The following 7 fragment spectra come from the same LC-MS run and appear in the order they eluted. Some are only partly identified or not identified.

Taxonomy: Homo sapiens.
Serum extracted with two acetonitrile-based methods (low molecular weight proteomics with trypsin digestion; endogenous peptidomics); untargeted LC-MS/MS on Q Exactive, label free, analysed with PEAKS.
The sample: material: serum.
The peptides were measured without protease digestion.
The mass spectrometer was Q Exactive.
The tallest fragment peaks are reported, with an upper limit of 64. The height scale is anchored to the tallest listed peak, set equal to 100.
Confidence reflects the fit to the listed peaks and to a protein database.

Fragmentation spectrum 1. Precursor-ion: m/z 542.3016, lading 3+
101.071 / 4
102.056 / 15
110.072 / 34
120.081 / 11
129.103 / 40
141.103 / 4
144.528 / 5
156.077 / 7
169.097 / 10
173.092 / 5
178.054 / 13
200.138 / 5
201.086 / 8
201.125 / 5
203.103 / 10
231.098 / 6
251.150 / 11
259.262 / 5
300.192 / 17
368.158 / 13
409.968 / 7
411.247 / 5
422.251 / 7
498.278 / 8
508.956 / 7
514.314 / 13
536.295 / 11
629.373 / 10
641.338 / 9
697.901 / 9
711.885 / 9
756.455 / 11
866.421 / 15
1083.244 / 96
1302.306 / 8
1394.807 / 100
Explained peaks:
* 1394.807 = y13
* 110.072 = imm. H
* 300.192 = y3
* 102.056 = imm. E
* 368.158 = b3
* 251.150 = int HL
* 536.295 = precursor-H2O^3
* 169.097 = int PA
* 203.103 = a2
* 629.373 = y12^2
* 697.901 = y13^2
* 711.885 = b13^2
* 422.251 = y8^2
* 231.098 = b2
* 200.138 = int KA
* 201.125 = int LS
* 141.103 = int PA-CO
Peptide matches: {"TEHLSTLSEKAKPAL": "90%"}
Mods: none | Matched intensity: 50% | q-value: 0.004 | Order not shown by the fragments: T1-E2, L4-L7, S8-K12, A14-L15

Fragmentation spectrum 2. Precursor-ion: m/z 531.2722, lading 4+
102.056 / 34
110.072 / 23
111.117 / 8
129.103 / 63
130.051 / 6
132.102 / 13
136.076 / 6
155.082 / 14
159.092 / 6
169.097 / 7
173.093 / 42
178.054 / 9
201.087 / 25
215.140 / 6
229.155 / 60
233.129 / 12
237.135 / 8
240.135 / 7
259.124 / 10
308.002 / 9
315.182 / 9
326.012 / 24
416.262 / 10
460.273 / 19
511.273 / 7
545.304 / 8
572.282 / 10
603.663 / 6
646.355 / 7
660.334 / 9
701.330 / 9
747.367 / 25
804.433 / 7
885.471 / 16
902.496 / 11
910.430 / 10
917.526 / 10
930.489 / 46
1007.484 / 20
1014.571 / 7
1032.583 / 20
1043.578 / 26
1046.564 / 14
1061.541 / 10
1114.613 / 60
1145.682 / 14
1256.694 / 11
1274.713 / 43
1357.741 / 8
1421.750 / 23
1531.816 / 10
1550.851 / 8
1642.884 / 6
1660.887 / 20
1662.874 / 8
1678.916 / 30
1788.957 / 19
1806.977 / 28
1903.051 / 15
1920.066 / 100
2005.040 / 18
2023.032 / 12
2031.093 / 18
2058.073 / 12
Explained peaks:
* 229.155 = y2
* 1274.713 = y10
* 102.056 = imm. E
* 1421.750 = y11
* 1032.583 = y8
* 132.102 = y1
* 1256.694 = y10-H2O
* 1061.541 = precursor^2
* 572.282 = b4
* 315.182 = b2
* 701.330 = b5
* 1014.571 = y8-H2O
* 136.076 = imm. Y
* 159.092 = imm. W
Peptide matches: {"KWQEEM[Oxidation]ELYRQKVEPL": "99%"}
Mods: oxidation on M6 | Matched intensity: 22% | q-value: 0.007 | Order not shown by the fragments: K1-W2, Q3-E4, E7-L8, Y9-E14

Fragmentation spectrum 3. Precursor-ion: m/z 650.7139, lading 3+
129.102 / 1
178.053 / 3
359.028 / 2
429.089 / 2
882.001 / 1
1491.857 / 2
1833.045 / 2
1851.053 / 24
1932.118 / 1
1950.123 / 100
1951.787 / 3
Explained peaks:
* 1950.123 = precursor
* 1491.857 = b14
* 1833.045 = b17
* 882.001 = y16-NH3^2
Peptide matches: {"GLSAIRERLGPLVEQGRV": "60%"}

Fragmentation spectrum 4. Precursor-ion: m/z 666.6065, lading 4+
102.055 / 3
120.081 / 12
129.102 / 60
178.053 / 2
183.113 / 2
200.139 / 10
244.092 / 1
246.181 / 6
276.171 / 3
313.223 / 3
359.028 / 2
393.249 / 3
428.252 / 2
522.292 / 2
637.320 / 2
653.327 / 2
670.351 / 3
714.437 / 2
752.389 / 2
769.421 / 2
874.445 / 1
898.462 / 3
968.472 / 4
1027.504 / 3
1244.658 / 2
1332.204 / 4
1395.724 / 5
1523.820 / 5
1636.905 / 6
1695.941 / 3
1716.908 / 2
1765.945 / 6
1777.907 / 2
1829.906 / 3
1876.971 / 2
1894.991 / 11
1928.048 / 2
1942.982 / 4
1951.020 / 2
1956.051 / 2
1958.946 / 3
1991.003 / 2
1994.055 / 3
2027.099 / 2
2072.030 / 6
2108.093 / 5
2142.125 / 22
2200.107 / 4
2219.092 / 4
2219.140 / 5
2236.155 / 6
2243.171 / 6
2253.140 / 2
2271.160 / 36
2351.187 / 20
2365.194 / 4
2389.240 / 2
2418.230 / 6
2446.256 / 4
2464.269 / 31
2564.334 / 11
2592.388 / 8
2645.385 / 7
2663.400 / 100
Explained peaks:
* 2663.400 = precursor
* 2271.160 = b20
* 2464.269 = y21
* 2142.125 = b19
* 2351.187 = y20
* 120.081 = imm. F
* 1894.991 = y16
* 200.139 = b2
* 2418.230 = b21
* 2236.155 = y19
* 1765.945 = y15
* 2243.171 = a20
* 1636.905 = y14
* 246.181 = y2
* 2108.093 = y18
* 2219.140 = y19-NH3
* 1395.724 = y12
* 1523.820 = y13
* 968.472 = y8
* 2446.256 = y21-H2O
* 1332.204 = precursor^2
* 102.055 = imm. E
* 276.171 = int FK
* 1695.941 = b15
* 393.249 = y3
* 670.351 = b6
* 1994.055 = y17
* 1027.504 = b9
* 313.223 = b3
* 898.462 = b8
* 1928.048 = a17
* 2027.099 = b18
* 1876.971 = y16-H2O
* 1956.051 = b17
* 769.421 = b7
* 428.252 = b4
* 752.389 = b7-NH3
* 637.320 = y5
* 522.292 = y4
* 653.327 = b6-NH3
* 2253.140 = b20-H2O
* 183.113 = b2-NH3
* 244.092 = int DQ
Peptide matches: {"AKIDQNVEELKGRLTPYADEFKV": "99%"}
Mods: none | Matched intensity: 73% | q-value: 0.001 | Order not shown by the fragments: A1-K2, G12-T15, P16-Y17, K22-V23

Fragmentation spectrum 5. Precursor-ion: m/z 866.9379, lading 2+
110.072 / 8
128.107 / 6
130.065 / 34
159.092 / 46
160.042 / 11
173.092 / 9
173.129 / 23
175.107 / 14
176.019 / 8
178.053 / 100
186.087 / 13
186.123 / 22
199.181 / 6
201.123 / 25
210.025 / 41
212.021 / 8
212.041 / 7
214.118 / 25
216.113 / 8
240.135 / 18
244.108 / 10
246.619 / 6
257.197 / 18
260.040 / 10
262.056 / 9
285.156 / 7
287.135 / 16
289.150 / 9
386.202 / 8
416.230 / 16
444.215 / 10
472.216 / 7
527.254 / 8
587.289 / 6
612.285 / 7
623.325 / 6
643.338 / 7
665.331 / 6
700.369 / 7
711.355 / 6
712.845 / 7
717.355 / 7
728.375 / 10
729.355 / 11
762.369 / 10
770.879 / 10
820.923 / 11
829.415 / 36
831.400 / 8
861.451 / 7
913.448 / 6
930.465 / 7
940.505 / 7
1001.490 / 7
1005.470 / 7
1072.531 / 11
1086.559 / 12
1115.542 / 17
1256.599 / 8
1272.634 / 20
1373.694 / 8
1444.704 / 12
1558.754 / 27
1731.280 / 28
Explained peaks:
* 159.092 = imm. W
* 829.415 = b15^2
* 1558.754 = b14
* 201.123 = b2
* 173.129 = a2
* 1272.634 = b11
* 240.135 = b3-H2O
* 287.135 = int TAN
* 175.107 = y2
* 1444.704 = b13
* 1086.559 = b10
* 729.355 = y13-H2O^2
* 820.923 = b15-NH3^2
* 728.375 = b7
* 444.215 = y5-NH3
* 770.879 = b14-H2O^2
* 289.150 = y3
* 386.202 = int TANV
* 1373.694 = b12
* 285.156 = int GNL
* 711.355 = b7-NH3
Peptide matches: {"VTGWGNLKETWTANVG": "99%"}
Mods: none | Matched intensity: 37% | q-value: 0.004 | Order not shown by the fragments: V1-T2, G3-L7, K8-T10

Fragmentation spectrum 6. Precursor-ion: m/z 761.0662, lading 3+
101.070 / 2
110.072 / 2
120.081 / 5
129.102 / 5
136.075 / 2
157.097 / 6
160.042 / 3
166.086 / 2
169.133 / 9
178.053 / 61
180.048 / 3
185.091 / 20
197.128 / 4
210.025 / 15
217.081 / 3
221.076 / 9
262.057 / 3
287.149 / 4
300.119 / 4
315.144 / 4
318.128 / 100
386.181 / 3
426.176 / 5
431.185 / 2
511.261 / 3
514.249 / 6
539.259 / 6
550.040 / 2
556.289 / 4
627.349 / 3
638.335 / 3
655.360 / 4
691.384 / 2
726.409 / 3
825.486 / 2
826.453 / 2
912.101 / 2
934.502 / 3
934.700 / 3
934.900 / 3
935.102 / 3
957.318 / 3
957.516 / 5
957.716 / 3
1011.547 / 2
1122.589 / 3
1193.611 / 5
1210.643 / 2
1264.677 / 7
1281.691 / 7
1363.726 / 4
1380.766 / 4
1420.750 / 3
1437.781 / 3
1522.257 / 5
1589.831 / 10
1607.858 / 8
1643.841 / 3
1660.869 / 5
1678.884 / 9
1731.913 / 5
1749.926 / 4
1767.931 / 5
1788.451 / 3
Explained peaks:
* 318.128 = y3
* 185.091 = int PS
* 1678.884 = b17-H2O
* 221.076 = y2
* 169.133 = int PV-CO
* 1607.858 = b16-H2O
* 1281.691 = b12
* 514.249 = y5
* 157.097 = int VG
* 539.259 = b5-NH3
* 129.102 = int VG-CO
* 1767.931 = b18
* 426.176 = b4-NH3
* 315.144 = b2
* 1749.926 = b18-H2O
* 655.360 = b6
* 287.149 = a2
* 556.289 = b5
* 197.128 = int PV
* 1363.726 = b13-NH3
* 1380.766 = b13
* 300.119 = y3-H2O
* 386.181 = b3
* 1437.781 = b14
* 1122.589 = b10-NH3
* 1420.750 = b14-NH3
* 101.070 = a1
Peptide matches: {"QWAGLVEKVQAAVGTSAAPVPSD": "99%"}
Mods: none | Matched intensity: 56% | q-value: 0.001 | Order not shown by the fragments: Q1-W2, G4-L5, E7-A12, T15-A18, P19-V20, S22-D23

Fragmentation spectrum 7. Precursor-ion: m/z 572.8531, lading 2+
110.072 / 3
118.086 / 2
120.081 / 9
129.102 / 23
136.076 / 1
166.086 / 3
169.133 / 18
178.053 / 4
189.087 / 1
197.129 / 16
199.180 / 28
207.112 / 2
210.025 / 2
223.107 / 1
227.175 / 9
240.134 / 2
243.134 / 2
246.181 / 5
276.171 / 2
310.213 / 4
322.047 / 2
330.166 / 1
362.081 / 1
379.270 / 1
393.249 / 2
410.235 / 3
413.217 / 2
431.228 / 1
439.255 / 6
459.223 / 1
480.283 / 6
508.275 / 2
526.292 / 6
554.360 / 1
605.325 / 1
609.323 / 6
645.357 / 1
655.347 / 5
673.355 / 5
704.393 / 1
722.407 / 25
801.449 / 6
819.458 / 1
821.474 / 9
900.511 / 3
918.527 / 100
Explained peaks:
* 918.527 = y8
* 199.180 = a2
* 722.407 = y6
* 169.133 = int PV-CO
* 197.129 = int PV
* 120.081 = imm. F
* 821.474 = y7
* 227.175 = b2
* 609.323 = y5
* 480.283 = y4
* 439.255 = int PVLE
* 673.355 = int PVLESF
* 246.181 = y2
* 310.213 = int LPV
* 900.511 = y8-H2O
* 276.171 = int FK
* 393.249 = y3
* 118.086 = y1
* 243.134 = int LE
* 704.393 = y6-H2O
* 330.166 = int LES
Peptide matches: {"LLPVLESFKV": "99%"}
Mods: none | Matched intensity: 77% | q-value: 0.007 | Order not shown by the fragments: none